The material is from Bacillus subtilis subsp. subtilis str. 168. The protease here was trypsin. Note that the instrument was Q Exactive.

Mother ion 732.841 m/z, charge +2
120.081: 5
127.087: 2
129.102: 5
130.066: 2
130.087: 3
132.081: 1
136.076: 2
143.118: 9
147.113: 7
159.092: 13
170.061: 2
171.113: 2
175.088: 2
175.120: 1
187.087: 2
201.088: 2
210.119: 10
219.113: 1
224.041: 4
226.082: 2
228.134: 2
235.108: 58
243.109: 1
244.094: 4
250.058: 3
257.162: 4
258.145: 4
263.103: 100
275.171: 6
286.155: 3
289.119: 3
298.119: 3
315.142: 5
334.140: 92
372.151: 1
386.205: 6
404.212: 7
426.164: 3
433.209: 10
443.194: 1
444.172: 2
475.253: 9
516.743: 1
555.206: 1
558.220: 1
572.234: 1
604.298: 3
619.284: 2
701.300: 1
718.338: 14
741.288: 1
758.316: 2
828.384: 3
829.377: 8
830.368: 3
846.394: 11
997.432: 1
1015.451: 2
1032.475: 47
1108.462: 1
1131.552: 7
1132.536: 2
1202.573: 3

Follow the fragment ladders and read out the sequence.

Precursor (2+) at m/z 732.841: neutral mass 1463.667 Da.

y ladder, starting at 19.018 for water plus a proton, read from the C-terminus:
y1 147.113: +128.095 = K
y2 275.171: +128.058 = Q
y3 404.212: +129.041 = E
y4 475.253: +71.041 = A
y5 604.298: +129.045 = E
y6 718.338: +114.040 = N
y7 846.394: +128.056 = Q
y8 1032.475: +186.081 = W
y9 1131.552: +99.077 = V
y10 1202.573: +71.021 = A
Remainder from the last y ion to MH+: 262.10 = possibly D + F (order not shown)

b series, reading in from the N-terminus, initial value a proton (1.007):
b2 263.103: +262.096 = possibly D + F, or M + M (order not shown)
b3 334.140: +71.037 = A
b4 433.209: +99.069 = V
b5 619.284: +186.075 = W

Partial sequence: <gap 262.096>AVWQNEAEQK.

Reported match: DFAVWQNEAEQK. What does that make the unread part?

DF weighs 262.095, for the gap of 262.096.
The whole peptide comes to 1463.668 Da, against 1463.667 measured.

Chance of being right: 0.99
Fragment annotation:
- 263.103: b2
- 334.140: b3
- 235.108: a2
- 1032.475: y8
- 718.338: y6
- 159.092: imm. W
- 846.394: y7
- 433.209: b4
- 143.118: AV-CO internal
- 475.253: y4
- 829.377: y7-NH3
- 1131.552: y9
- 147.113: y1
- 404.212: y3
- 275.171: y2
- 386.205: y3-H2O
- 129.102: y1-H2O
- 120.081: imm. F
- 257.162: y2-H2O
- 258.145: y2-NH3
- 244.094: NE internal
- 286.155: VW internal
- 828.384: y7-H2O
- 1202.573: y10
- 604.298: y5
- 130.087: y1-NH3
- 171.113: AV internal
- 1015.451: y8-NH3
- 444.172: NEAE internal
- 619.284: b5
- 226.082: NE-H2O internal
- 201.088: EA internal
- 219.113: FA internal
- 701.300: y6-NH3
- 243.109: QN internal
- 516.743: y8 2+
- 372.151: QNE internal